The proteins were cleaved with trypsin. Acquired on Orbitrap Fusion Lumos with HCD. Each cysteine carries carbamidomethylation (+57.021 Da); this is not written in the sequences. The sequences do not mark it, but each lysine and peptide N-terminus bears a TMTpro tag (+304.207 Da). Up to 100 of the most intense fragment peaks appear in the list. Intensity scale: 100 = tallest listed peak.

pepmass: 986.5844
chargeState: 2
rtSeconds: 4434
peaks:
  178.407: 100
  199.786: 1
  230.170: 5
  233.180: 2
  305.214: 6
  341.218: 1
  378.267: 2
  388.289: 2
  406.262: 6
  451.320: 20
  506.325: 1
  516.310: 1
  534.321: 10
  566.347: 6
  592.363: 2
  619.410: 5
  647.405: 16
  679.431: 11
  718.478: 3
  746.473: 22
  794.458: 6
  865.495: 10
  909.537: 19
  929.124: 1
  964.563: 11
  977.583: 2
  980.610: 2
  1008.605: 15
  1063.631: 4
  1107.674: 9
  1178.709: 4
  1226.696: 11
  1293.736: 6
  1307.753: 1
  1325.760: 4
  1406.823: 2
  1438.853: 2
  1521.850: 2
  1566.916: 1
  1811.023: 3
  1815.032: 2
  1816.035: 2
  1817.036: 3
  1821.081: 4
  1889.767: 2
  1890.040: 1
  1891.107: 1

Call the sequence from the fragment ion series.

Precursor: m/z 986.5844; charge: 2+; neutral mass: 1971.154 Da.

y ladder, read from the C-terminal end, beginning with water plus a proton (19.018):
y1 451.320: +432.302 = K(+304.21)
y2 566.347: +115.027 = D
y3 679.431: +113.084 = L/I
y4 794.458: +115.027 = D
y5 865.495: +71.037 = A
y6 964.563: +99.068 = V
y7 1063.631: +99.068 = V
y8 1226.696: +163.065 = Y
y9 1325.760: +99.064 = V
y10 1438.853: +113.093 = L/I
y11 1566.916: +128.063 = Q
The last y ion falls 405.25 short of MH+, which corresponds to T with the terminal +304.21

b ions, from the N-terminus, starting at a proton (1.007):
b1 406.262: +405.255 = T with the terminal +304.21
b2 534.321: +128.059 = Q
b3 647.405: +113.084 = L/I
b4 746.473: +99.068 = V
b5 909.537: +163.064 = Y
b6 1008.605: +99.068 = V
b7 1107.674: +99.069 = V
b8 1178.709: +71.035 = A
b9 1293.736: +115.027 = D
b10 1406.823: +113.087 = L/I
b11 1521.850: +115.027 = D
End of the b ladder to MH+ - H2O: 432.30 = K(+304.21)

The spectrum matches TQLVYVVADLDK, whose calculated mass is 1971.154 Da. The masses do not tell L from I, so that choice is not read from the ladders.

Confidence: confident
Fragment ions:
451.320  y1
566.347  y2
679.431  y3
794.458  y4
865.495  y5
964.563  y6
1063.631  y7
1226.696  y8
1325.760  y9
1438.853  y10
1566.916  y11
406.262  b1
534.321  b2
647.405  b3
746.473  b4
909.537  b5
1008.605  b6
1107.674  b7
1178.709  b8
1293.736  b9
1406.823  b10
1521.850  b11
1307.753  y9-18
516.310  b2-18
378.267  a1
506.325  a2
619.410  a3
718.478  a4
980.610  a6
977.583  precursor-18^2+
341.218  internal-QLV
305.214  tag ion